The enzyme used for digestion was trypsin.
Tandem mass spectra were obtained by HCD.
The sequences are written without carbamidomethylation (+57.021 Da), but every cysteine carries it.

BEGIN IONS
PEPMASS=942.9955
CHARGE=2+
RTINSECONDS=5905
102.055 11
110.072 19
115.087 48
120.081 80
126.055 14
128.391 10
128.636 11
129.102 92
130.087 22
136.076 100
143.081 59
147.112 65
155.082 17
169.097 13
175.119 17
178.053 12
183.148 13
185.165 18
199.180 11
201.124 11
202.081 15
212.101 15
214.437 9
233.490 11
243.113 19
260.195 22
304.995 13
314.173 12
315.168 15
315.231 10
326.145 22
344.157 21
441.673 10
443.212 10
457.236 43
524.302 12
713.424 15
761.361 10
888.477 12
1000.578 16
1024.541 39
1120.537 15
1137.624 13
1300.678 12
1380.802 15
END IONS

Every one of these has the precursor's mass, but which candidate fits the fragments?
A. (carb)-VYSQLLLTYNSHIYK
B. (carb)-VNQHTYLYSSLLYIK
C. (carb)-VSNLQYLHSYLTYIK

C, (carb)-VSNLQYLHSYLTYIK.

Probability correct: 99%
Interpreted peaks: Imm-Y = 136.08, y1-H2O = 129.10, y1 = 147.11, b1 = 143.08, a1 = 115.09, b4 = 457.24, y8 = 1024.54, y2 = 260.20, b3-H2O = 326.15, y1-NH3 = 130.09, b3 = 344.16, Imm-H = 110.07, internal SN = 202.08, b2-H2O = 212.10, y9 = 1137.62, y10 = 1300.68, y4 = 524.30